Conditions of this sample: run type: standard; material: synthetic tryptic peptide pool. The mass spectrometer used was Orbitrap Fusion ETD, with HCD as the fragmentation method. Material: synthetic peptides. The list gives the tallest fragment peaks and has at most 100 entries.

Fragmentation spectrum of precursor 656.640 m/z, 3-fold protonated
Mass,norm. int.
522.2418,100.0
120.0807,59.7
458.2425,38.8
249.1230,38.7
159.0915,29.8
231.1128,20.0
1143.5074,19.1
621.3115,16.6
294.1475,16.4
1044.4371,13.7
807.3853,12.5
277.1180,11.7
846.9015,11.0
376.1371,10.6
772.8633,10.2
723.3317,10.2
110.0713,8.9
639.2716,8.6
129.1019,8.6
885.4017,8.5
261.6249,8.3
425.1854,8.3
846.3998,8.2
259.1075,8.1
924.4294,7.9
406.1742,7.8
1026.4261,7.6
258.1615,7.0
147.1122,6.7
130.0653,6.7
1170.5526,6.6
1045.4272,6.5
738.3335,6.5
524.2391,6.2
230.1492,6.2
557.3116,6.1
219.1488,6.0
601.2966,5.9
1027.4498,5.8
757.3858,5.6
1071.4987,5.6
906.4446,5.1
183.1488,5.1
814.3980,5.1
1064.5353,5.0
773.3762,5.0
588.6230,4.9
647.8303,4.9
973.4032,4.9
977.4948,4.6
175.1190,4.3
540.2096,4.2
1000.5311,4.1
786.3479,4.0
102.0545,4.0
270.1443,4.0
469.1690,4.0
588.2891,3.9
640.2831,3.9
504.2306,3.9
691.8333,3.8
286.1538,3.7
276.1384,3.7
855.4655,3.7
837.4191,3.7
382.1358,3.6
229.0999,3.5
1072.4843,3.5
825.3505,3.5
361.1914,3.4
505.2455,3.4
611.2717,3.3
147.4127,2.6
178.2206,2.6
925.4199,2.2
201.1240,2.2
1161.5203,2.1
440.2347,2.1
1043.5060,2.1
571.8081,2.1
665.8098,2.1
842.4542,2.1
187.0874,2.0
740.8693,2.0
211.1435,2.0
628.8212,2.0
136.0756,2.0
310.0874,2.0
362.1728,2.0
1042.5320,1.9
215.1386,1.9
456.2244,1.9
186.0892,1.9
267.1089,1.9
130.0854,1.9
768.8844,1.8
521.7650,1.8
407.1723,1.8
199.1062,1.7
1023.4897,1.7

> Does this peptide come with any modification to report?
Yes. The peptide carries the following: oxidation on M15.

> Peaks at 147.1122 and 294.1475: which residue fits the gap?
Peak-to-peak difference 147.0353; matches methionine (M) with oxidation, residue mass 147.0354.

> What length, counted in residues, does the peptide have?
Its length is 16 residues.

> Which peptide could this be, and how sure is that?
EFFVDEHSAVWVPMM(ox)K - 0.98

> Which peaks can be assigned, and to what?
522.2418 is y4, 120.0807 is imm F, 458.2425 is y4-CH4SO, 249.1230 is a2, 159.0915 is imm W, 1143.5074 is b10-H2O, 621.3115 is y5, 294.1475 is y2, 1044.4371 is b9-H2O, 807.3853 is y6, 277.1180 is b2, 846.9015 is y14++ 13C, 376.1371 is PMM(ox) internal, 772.8633 is y13++, 723.3317 is y12++, 110.0713 is imm H, 129.1019 is y1-H2O, 261.6249 is y4++, 425.1854 is y3, 846.3998 is y14++, 259.1075 is b2-H2O, 406.1742 is b3-H2O, 258.1615 is VW-CO internal, 147.1122 is y1, 1045.4272 is b9-H2O 13C, 230.1492 is y2-CH4SO, 557.3116 is y5-CH4SO, 601.2966 is y10++, 906.4446 is y7, 814.3980 is y14-CH4SO++, 1064.5353 is y9, 773.3762 is y13++ 13C, 973.4032 is b8-H2O, 977.4948 is y8, 1000.5311 is y9-CH4SO, 102.0545 is a1, 469.1690 is DEHS internal, 504.2306 is y4-H2O, 286.1538 is VW internal, 276.1384 is y2-H2O, 382.1358 is DEH internal, 229.0999 is PM internal, 361.1914 is y3-CH4SO, 505.2455 is b4-H2O, 1161.5203 is b10, 665.8098 is y11++, 842.4542 is y7-CH4SO, 740.8693 is y13-CH4SO++, 362.1728 is FVD internal, 267.1089 is EH internal, 130.0854 is y1-NH3, 407.1723 is y3-H2O

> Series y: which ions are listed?
y1, y2, y3, y4, y5, y6, y7, y8, y9, y10, y11, y12, y13 and y14.

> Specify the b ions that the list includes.
b2 and b10.